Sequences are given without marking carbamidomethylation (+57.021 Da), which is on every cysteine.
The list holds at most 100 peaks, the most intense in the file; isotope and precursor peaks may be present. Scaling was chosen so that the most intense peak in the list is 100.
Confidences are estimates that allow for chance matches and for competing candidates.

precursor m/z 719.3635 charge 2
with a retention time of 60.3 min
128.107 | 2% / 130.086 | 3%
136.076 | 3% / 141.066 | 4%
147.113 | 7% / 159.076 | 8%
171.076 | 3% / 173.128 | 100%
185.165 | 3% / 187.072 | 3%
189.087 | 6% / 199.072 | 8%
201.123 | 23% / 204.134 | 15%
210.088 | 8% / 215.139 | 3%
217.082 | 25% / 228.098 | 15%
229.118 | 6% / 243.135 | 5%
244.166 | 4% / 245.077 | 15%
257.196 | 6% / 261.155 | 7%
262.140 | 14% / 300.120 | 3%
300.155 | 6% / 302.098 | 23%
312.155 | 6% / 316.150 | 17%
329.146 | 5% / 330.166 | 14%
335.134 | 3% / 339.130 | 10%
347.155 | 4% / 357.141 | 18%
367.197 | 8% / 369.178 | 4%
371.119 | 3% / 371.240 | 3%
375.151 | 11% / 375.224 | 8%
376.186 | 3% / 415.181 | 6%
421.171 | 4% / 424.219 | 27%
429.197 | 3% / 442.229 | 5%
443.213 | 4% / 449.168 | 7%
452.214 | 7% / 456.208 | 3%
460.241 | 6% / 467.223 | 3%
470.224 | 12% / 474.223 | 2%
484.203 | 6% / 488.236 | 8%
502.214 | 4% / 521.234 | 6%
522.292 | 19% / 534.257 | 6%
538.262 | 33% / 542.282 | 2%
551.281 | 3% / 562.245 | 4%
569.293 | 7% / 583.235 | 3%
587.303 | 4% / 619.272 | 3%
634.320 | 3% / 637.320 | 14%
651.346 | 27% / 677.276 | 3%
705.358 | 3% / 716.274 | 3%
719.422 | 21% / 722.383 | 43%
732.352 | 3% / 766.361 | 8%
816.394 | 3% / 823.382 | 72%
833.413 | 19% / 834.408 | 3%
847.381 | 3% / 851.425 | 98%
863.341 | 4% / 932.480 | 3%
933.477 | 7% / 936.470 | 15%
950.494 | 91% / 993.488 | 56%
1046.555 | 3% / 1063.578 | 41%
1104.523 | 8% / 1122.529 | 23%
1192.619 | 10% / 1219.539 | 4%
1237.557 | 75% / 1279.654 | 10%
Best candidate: GTSELVEALNGYGK
Probability: 0.99
Calculated monoisotopic mass: 1436.7147 Da; Share of listed intensity explained: 48%; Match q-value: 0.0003; Order taken from the database: G1-T2
Annotation: y8 at 851.43, y9 at 950.49, y7 at 722.38, y10 at 1063.58, y5 at 538.26, y4 at 424.22, y6 at 651.35, int. SE at 217.08, y8-H2O at 833.41, b4-H2O at 357.14, b3-H2O at 228.10, y2 at 204.13, int. SEL at 330.17, b5-H2O at 470.22, b4 at 375.15, y12 at 1279.65, y11 at 1192.62, y3 at 367.20, b2 at 159.08, int. SE-H2O at 199.07, b5 at 488.24, b6-H2O at 569.29, y1 at 147.11, int. SEL-H2O at 312.16, a5 at 460.24, y5-NH3 at 521.23, int. VE at 229.12, int. TS at 189.09, int. VEA at 300.16, int. EL at 243.14, b2-H2O at 141.07, b6 at 587.30, a4 at 347.16, y10-NH3 at 1046.56, y6-NH3 at 634.32, int. TS-H2O at 171.08, Y immonium at 136.08, int. EL-CO at 215.14, y7-NH3 at 705.36, y1-NH3 at 130.09, int. NGY at 335.13, y9-H2O at 932.48
Probably co-isolated: SIDEGLGEDFIDK [z=2] - b2 at 201.12, y2 at 262.14, b3 at 316.15, y3 at 375.22, b5 at 502.21, y4 at 522.29, y5 at 637.32, y6 at 766.36, y7 at 823.38, y8 at 936.47, y9 at 993.49, y10 at 1122.53, y11 at 1237.56

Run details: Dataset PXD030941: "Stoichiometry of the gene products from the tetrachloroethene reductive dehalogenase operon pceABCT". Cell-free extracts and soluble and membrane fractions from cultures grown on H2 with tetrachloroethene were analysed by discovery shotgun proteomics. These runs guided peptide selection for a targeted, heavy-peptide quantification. Protein cleavage by trypsin. The measurements were made on Orbitrap Exploris 480.